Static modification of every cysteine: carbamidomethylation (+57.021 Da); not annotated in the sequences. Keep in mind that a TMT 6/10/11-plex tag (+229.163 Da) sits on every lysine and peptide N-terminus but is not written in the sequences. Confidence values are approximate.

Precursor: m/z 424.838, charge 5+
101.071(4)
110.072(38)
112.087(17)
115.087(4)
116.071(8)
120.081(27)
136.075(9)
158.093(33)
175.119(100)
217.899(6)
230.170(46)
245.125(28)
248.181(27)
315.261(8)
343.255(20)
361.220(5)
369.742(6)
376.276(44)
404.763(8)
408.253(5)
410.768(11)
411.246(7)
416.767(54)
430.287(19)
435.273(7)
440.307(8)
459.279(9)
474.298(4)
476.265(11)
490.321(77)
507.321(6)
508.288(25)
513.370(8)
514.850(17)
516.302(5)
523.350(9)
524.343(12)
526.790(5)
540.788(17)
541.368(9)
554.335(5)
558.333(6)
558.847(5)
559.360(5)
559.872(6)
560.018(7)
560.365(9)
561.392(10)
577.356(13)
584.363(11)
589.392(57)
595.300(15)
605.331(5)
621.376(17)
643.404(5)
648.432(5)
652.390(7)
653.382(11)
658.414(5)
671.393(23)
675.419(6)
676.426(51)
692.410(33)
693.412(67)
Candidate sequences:
- RLEHGEELQFGAIHVR - 90%
PTMs: only the fixed ones | Elemental formula: C91[13C]4H151N28[15N]O26 | Theoretical neutral mass: 2119.1490 Da | Share of listed intensity explained: 27% | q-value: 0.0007 | From protein: Hydroxyacylglutathione hydrolase-like (Haghl, A0ABK0L628) | Species: Rattus norvegicus | Precursor neutral mass: 2119.154 Da
Peak annotations: 175.119: y1 | 230.170: whole tag | 110.072: Imm-H | 158.093: y1-NH3 | 120.081: Imm-F | 112.087: Imm-R-NH3 | 540.788: b7++ | 476.265: b6++ | 411.246: y3 | 652.390: y6 | 101.071: Imm-Q

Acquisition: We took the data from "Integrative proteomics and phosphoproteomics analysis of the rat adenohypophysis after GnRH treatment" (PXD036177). Species of origin: Rattus norvegicus. Experimental condition: material: adenohypophysis; multiplexed conditions: negative control and GnRH (gonadorelin) treated. The enzyme used for digestion was trypsin. Fragmentation was carried out by HCD, with Q Exactive HF as the instrument.